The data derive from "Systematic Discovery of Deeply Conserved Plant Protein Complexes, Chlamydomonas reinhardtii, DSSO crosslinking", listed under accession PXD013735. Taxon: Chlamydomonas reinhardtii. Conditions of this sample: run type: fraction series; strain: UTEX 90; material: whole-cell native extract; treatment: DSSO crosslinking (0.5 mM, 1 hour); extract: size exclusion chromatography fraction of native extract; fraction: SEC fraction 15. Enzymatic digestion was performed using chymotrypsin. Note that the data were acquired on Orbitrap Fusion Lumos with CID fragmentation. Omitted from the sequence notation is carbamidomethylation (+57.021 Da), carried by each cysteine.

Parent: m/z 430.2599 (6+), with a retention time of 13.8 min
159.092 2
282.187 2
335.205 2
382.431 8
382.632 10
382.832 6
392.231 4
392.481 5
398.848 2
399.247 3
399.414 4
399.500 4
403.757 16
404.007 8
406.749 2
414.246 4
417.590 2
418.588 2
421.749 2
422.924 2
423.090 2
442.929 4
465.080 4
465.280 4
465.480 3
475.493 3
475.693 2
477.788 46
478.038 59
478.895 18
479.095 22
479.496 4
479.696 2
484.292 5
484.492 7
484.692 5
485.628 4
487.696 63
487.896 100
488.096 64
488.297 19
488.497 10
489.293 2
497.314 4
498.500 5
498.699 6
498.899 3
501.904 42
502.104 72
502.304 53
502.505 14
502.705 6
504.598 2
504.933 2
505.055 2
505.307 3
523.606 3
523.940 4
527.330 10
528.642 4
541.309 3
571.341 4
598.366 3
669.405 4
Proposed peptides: {"AAIREKPVKEKAARTKPAAAKRW": "65%"}
Interpreted peaks:
489.293 y(3)
442.929 y(12)+++
485.628 y(13)+++
528.642 y(14)+++
571.341 y(15)+++
541.309 b(5)
669.405 b(6)
335.205 b(6)++
497.314 b(9)++
417.590 b(11)+++
159.092 W immonium